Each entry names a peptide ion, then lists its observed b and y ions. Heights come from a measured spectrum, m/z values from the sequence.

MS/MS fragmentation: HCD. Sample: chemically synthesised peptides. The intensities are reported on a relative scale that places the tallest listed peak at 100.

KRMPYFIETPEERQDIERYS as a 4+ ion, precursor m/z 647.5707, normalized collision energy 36
Masse 106.050 Int. 8 <y1>
Masse 269.113 Int. 5 <y2>
Masse 285.203 Int. 3 <b2>
Masse 338.684 Int. 7 <b5²⁺>
Masse 412.218 Int. 19 <b6²⁺>
Masse 416.244 Int. 5 <b3>
Masse 425.214 Int. 11 <y3>
Masse 468.760 Int. 7 <b7²⁺>
Masse 474.560 Int. 21 <y11³⁺>
Masse 508.243 Int. 3 <y12³⁺>
Masse 533.281 Int. 6 <b8²⁺>
Masse 533.767 Int. 14 <y8²⁺>
Masse 554.257 Int. 3 <y4>
Masse 598.289 Int. 38 <y9²⁺>
Masse 632.331 Int. 3 <b10²⁺>
Masse 662.810 Int. 15 <y10²⁺>
Masse 667.341 Int. 27 <y5>
Masse 676.360 Int. 22 <b5>
Masse 692.329 Int. 6 <y16³⁺>
Masse 711.336 Int. 100 <y11²⁺>
Masse 761.860 Int. 66 <y12²⁺>
Masse 782.368 Int. 5 <y6>
Masse 823.428 Int. 34 <b6>
Masse 826.382 Int. 90 <y13²⁺>
Masse 882.924 Int. 42 <y14²⁺>
Masse 910.427 Int. 6 <y7>
Masse 936.512 Int. 5 <b7>
Masse 956.458 Int. 8 <y15²⁺>
Masse 1065.555 Int. 3 <b8>

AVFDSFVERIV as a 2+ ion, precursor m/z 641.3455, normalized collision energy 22
Masse 118.086 Int. 10 <y1>
Masse 171.113 Int. 51 <b2>
Masse 231.170 Int. 25 <y2>
Masse 318.181 Int. 15 <b3>
Masse 387.271 Int. 13 <y3>
Masse 433.208 Int. 15 <b4>
Masse 516.314 Int. 33 <y4>
Masse 526.264 Int. 100 <b9²⁺>
Masse 556.293 Int. 45 <y9²⁺>
Masse 582.806 Int. 82 <b10²⁺>
Masse 615.382 Int. 37 <y5>
Masse 667.309 Int. 19 <b6>
Masse 762.451 Int. 33 <y6>
Masse 849.483 Int. 40 <y7>
Masse 964.510 Int. 43 <y8>
Masse 1051.521 Int. 27 <b9>
Masse 1111.578 Int. 44 <y9>

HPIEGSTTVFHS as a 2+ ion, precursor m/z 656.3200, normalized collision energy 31
Masse 235.119 Int. 90 <b2>
Masse 243.109 Int. 100 <y2>
Masse 348.203 Int. 9 <b3>
Masse 390.177 Int. 38 <y3>
Masse 461.735 Int. 3 <b9²⁺>
Masse 477.246 Int. 9 <b4>
Masse 489.246 Int. 7 <y4>
Masse 534.267 Int. 2 <b5>
Masse 535.269 Int. 14 <b10²⁺>
Masse 587.791 Int. 64 <y11²⁺>
Masse 590.293 Int. 9 <y5>
Masse 603.799 Int. 24 <b11²⁺>
Masse 621.299 Int. 3 <b6>
Masse 691.341 Int. 3 <y6>
Masse 722.347 Int. 5 <b7>
Masse 778.373 Int. 5 <y7>
Masse 823.394 Int. 12 <b8>
Masse 835.394 Int. 19 <y8>
Masse 922.463 Int. 31 <b9>
Masse 964.437 Int. 34 <y9>
Masse 1069.531 Int. 48 <b10>
Masse 1077.521 Int. 28 <y10>
Masse 1174.574 Int. 24 <y11>

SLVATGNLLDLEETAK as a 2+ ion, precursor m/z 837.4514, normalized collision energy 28
Masse 147.113 Int. 6 <y1>
Masse 201.123 Int. 100 <b2>
Masse 218.150 Int. 5 <y2>
Masse 300.192 Int. 72 <b3>
Masse 319.198 Int. 12 <y3>
Masse 371.229 Int. 22 <b4>
Masse 448.240 Int. 18 <y4>
Masse 472.277 Int. 10 <b5>
Masse 529.298 Int. 2 <b6>
Masse 577.283 Int. 21 <y5>
Masse 643.341 Int. 8 <b7>
Masse 652.341 Int. 7 <y12²⁺>
Masse 687.859 Int. 9 <y13²⁺>
Masse 690.367 Int. 26 <y6>
Masse 737.393 Int. 14 <y14²⁺>
Masse 756.425 Int. 10 <b8>
Masse 805.394 Int. 62 <y7>
Masse 869.509 Int. 2 <b9>
Masse 918.478 Int. 80 <y8>
Masse 1031.562 Int. 32 <y9>
Masse 1145.605 Int. 31 <y10>
Masse 1202.626 Int. 93 <y11>
Masse 1303.674 Int. 85 <y12>
Masse 1374.711 Int. 85 <y13>
Masse 1473.780 Int. 14 <y14>

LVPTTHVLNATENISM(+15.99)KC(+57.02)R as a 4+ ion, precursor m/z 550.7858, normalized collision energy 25
Masse 213.160 Int. 15 <b2>
Masse 325.187 Int. 2 <b6²⁺>
Masse 462.723 Int. 2 <y7²⁺>
Masse 563.612 Int. 1 <y14³⁺>
Masse 577.768 Int. 2 <y9²⁺>
Masse 597.294 Int. 3 <y15³⁺>
Masse 613.287 Int. 2 <y10²⁺>
Masse 630.977 Int. 3 <y16³⁺>
Masse 663.328 Int. 100 <y17³⁺>
Masse 670.308 Int. 7 <y11²⁺>
Masse 696.351 Int. 1 <y18³⁺>
Masse 697.312 Int. 3 <y5>
Masse 726.850 Int. 7 <y12²⁺>
Masse 776.385 Int. 2 <y13²⁺>
Masse 844.914 Int. 2 <y14²⁺>
Masse 895.438 Int. 1 <y15²⁺>

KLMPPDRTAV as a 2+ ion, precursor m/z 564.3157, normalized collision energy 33
Masse 242.186 Int. 6 <b2>
Masse 329.680 Int. 1 <y6²⁺>
Masse 373.227 Int. 16 <b3>
Masse 378.206 Int. 14 <y7²⁺>
Masse 443.726 Int. 3 <y8²⁺>
Masse 446.272 Int. 5 <y4>
Masse 561.299 Int. 1 <y5>
Masse 658.352 Int. 15 <y6>
Masse 755.405 Int. 100 <y7>
Masse 886.445 Int. 50 <y8>
Masse 999.529 Int. 22 <y9>

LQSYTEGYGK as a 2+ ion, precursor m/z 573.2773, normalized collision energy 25
Masse 147.113 Int. 1 <y1>
Masse 204.134 Int. 6 <y2>
Masse 242.150 Int. 68 <b2>
Masse 329.182 Int. 8 <b3>
Masse 367.198 Int. 3 <y3>
Masse 424.219 Int. 8 <y4>
Masse 516.735 Int. 10 <y9²⁺>
Masse 553.262 Int. 5 <y5>
Masse 654.309 Int. 12 <y6>
Masse 817.373 Int. 12 <y7>
Masse 904.405 Int. 100 <y8>
Masse 1032.463 Int. 4 <y9>

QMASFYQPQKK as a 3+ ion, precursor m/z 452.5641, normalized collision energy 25
Masse 147.113 Int. 11 <y1>
Masse 250.663 Int. 17 <y4²⁺>
Masse 260.106 Int. 2 <b2>
Masse 275.208 Int. 10 <y2>
Masse 331.143 Int. 2 <b3>
Masse 396.224 Int. 15 <y6²⁺>
Masse 469.758 Int. 35 <y7²⁺>
Masse 500.319 Int. 96 <y4>
Masse 513.274 Int. 72 <y8²⁺>
Masse 548.793 Int. 100 <y9²⁺>
Masse 565.244 Int. 7 <b5>
Masse 605.290 Int. 4 <b10²⁺>
Masse 614.313 Int. 10 <y10²⁺>
Masse 628.378 Int. 11 <y5>
Masse 728.307 Int. 3 <b6>
Masse 791.441 Int. 19 <y6>
Masse 938.509 Int. 4 <y7>
Masse 1025.542 Int. 2 <y8>

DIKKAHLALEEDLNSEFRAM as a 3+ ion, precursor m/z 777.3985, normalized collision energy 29
Masse 150.058 Int. 25 <y1>
Masse 221.095 Int. 9 <y2>
Masse 229.118 Int. 24 <b2>
Masse 377.197 Int. 19 <y3>
Masse 403.748 Int. 14 <b7²⁺>
Masse 439.266 Int. 36 <b8²⁺>
Masse 495.808 Int. 40 <b9²⁺>
Masse 524.265 Int. 37 <y4>
Masse 560.330 Int. 55 <b10²⁺>
Masse 624.851 Int. 44 <b11²⁺>
Masse 653.308 Int. 27 <y5>
Masse 682.364 Int. 100 <b12²⁺>
Masse 738.906 Int. 57 <b13²⁺>
Masse 740.340 Int. 62 <y6>
Masse 795.928 Int. 41 <b14²⁺>
Masse 806.488 Int. 10 <b7>
Masse 839.444 Int. 14 <b15²⁺>
Masse 854.383 Int. 97 <y7>
Masse 877.525 Int. 11 <b8>
Masse 903.965 Int. 11 <b16²⁺>
Masse 967.467 Int. 38 <y8>
Masse 977.499 Int. 9 <b17²⁺>
Masse 987.491 Int. 12 <y17²⁺>
Masse 1051.539 Int. 11 <y18²⁺>
Masse 1082.494 Int. 35 <y9>
Masse 1211.536 Int. 20 <y10>
Masse 1340.579 Int. 11 <y11>

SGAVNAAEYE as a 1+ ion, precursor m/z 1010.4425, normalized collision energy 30
Masse 148.060 Int. 13 <y1>
Masse 216.098 Int. 75 <b3>
Masse 311.124 Int. 50 <y2>
Masse 315.166 Int. 34 <b4>
Masse 429.209 Int. 28 <b5>
Masse 440.166 Int. 10 <y3>
Masse 500.246 Int. 100 <b6>
Masse 571.283 Int. 44 <b7>
Masse 700.326 Int. 41 <b8>

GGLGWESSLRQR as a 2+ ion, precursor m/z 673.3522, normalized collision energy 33
Masse 175.119 Int. 100 <y1>
Masse 228.134 Int. 29 <b3>
Masse 285.156 Int. 52 <b4>
Masse 303.178 Int. 44 <y2>
Masse 373.717 Int. 95 <y6²⁺>
Masse 438.238 Int. 11 <y7²⁺>
Masse 459.279 Int. 11 <y3>
Masse 471.235 Int. 29 <b5>
Masse 531.278 Int. 37 <y8²⁺>
Masse 559.789 Int. 71 <y9²⁺>
Masse 572.363 Int. 6 <y4>
Masse 600.278 Int. 19 <b6>
Masse 616.331 Int. 45 <y10²⁺>
Masse 644.841 Int. 24 <y11²⁺>
Masse 659.395 Int. 10 <y5>
Masse 746.427 Int. 52 <y6>
Masse 875.469 Int. 34 <y7>
Masse 887.426 Int. 3 <b9>
Masse 1043.527 Int. 29 <b10>
Masse 1061.549 Int. 13 <y8>
Masse 1118.570 Int. 15 <y9>
Masse 1171.585 Int. 27 <b11>

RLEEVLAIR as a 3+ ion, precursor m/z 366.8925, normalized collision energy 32
Masse 175.119 Int. 41 <y1>
Masse 236.666 Int. 2 <y4²⁺>
Masse 270.192 Int. 8 <b2>
Masse 288.203 Int. 19 <y2>
Masse 359.240 Int. 72 <y3>
Masse 399.235 Int. 27 <b3>
Masse 472.324 Int. 55 <y4>
Masse 528.278 Int. 100 <b4>
Masse 571.393 Int. 4 <y5>
Masse 627.346 Int. 28 <b5>
Masse 740.430 Int. 2 <b6>